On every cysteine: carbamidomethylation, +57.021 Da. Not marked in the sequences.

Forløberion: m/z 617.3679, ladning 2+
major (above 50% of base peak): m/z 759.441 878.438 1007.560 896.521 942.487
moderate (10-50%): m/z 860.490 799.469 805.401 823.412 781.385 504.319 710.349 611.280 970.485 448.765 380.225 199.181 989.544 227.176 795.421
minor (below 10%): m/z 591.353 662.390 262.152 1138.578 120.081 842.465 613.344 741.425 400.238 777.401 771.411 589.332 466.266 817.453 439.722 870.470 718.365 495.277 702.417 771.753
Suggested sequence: LLFTPASPLFK 99%
PTMs: none; Error: +3.5 ppm; Bonds covered: 6 of 10; Source protein: Nrap protein (BN1205_040570, A0A125YV53); Location: 366-376; Neutral mass: 1232.721 Da; Residues whose order the peaks leave open: P8-K11
Peaks accounted for: 120.081 is immonium F; 199.181 is a2; 227.176 is b2; 380.225 is y7 2+; 466.266 is internal-PASPL; 495.277 is y9-H2O 2+; 504.319 is y4; 591.353 is y5; 662.390 is y6; 741.425 is y7-H2O; 759.441 is y7; 860.490 is y8; 989.544 is y9-H2O; 1007.560 is y9
Another precursor seems to contribute: TRFPFSSFPAVSFDSR, charge 3, m/z 616.64; its peaks: 262.152 is y2; 611.280 is y5; 710.349 is y6; 781.385 is y7; 823.412 is b7; 878.438 is y8; 970.485 is b8; 1138.578 is b10

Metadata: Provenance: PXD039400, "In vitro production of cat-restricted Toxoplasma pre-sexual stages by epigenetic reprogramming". Species listed for the study: Homo sapiens and Toxoplasma gondii RH. The peptides result from digestion with trypsin. Data were collected on Q Exactive HF.